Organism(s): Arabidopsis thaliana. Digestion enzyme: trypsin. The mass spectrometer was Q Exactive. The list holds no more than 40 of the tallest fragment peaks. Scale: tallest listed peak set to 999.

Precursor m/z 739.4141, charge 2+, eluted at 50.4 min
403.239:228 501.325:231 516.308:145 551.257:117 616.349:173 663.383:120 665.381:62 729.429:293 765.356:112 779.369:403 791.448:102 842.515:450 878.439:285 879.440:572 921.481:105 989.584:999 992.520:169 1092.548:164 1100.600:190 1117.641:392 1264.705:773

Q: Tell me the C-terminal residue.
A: Arginine [R].

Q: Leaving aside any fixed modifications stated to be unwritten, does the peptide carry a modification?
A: No, none to report.

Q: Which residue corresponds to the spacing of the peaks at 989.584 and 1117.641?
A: The match is glutamine (Q): gap 128.057, residue mass 128.059.

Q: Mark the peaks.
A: 616.349 y5, 729.429 y6 +L, 842.515 y7 +L, 989.584 y8 +F, 1117.641 y9 +Q, 1264.705 y10 +F

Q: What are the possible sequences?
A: NVFQFLLDNVLR
P(correct): 0.99

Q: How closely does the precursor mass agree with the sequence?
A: The mass error is +3.2 ppm, as the calculated m/z is 739.4117.

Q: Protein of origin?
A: Nuclear pore complex protein NUP205 (NUP205, F4KBW6), residues 359 to 370 (other genes whose proteins hold it: 5).

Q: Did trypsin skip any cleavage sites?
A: The peptide contains none.